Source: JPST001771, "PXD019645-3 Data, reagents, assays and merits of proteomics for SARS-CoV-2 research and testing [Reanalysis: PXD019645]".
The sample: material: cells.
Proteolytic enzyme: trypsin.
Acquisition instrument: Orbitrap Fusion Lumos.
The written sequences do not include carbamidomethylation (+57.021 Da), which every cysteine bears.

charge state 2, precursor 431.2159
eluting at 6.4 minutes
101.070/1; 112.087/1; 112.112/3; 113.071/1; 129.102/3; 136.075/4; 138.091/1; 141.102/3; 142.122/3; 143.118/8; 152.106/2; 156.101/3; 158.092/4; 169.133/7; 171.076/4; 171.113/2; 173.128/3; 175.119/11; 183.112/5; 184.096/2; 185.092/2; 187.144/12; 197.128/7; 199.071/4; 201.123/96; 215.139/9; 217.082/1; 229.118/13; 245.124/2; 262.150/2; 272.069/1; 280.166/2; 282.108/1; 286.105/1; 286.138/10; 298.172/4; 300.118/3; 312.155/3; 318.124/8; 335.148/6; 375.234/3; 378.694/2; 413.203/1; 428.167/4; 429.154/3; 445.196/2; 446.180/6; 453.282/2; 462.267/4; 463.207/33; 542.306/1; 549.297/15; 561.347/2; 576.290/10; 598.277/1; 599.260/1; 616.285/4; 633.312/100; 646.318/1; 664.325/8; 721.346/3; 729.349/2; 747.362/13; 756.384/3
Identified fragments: 175.119 y1 +R; 335.148 y2 +C; 463.207 y3 +Q; 576.290 y4 +I; 633.312 y5 +G; 229.118 b2 +DL; 286.138 b3 +G; 158.092 y1-NH3; 318.124 y2-NH3; 445.196 y3-H2O; 446.180 y3-NH3; 616.285 y5-NH3; 201.123 a2; 143.118 internal LG-CO; 171.113 internal LG; 101.070 imm. Q; 112.087 imm. R-NH3
Top hit: DLGIQCR
Chance of being right: 0.99
Molecular formula: C34H60N12O12S
Mass error: -0.2 ppm
Explained intensity: 65%
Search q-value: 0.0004
Order not shown by the fragments: D1-L2